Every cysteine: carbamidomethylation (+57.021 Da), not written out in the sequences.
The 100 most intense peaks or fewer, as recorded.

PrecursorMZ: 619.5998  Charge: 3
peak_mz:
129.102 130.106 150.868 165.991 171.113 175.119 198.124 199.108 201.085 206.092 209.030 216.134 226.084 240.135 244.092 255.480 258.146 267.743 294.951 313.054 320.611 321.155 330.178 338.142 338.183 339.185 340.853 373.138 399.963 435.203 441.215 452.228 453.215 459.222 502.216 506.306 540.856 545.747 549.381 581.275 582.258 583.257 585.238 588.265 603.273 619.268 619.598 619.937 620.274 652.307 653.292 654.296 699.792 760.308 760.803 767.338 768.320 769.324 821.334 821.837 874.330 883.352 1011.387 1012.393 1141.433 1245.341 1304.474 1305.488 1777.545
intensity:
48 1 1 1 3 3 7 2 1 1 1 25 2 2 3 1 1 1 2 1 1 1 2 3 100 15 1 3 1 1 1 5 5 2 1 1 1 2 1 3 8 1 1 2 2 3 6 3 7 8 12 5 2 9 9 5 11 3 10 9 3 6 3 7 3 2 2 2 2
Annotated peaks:
y1	175.119
y2	338.183
y3	453.215
y4	582.258
y5	653.292
y6	768.320
y7	883.352
y8	1012.393
y9	1141.433
y11^2+	699.792
y13^2+	821.334
b2	216.134
b3	330.178
b4	459.222
b5	588.265
b13^2+	760.308
y2-NH3	321.155
y3-H2O	435.203
b2-H2O	198.124
b2-NH3	199.108
b4-H2O	441.215
prec^3+	619.598
int NE-H2O	226.084
int EK-H2O	240.135
int NE	244.092
int EK	258.146
int NEE	373.138
int KEED	502.216
y2 13C	339.185
y4 13C	583.257
prec^3+ 13C	619.937
y5 13C	654.296
b13^2+ 13C	760.803
y6 13C	769.324
y13^2+ 13C	821.837
Ranked matches: {"SKNEEKEEDDAEN[+0.9840]YR": "99%"}
Monoisotopic mass: 1855.7708 Da
Mass error: +3.6 ppm
Intensity explained: 70%
From protein: Dimethyladenosine transferase 1, mitochondrial (TFB1M, Q8WVM0)
Order not shown by the fragments: S1-K2

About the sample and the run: This one is from Homo sapiens. Protease: trypsin. Dissociation method: HCD.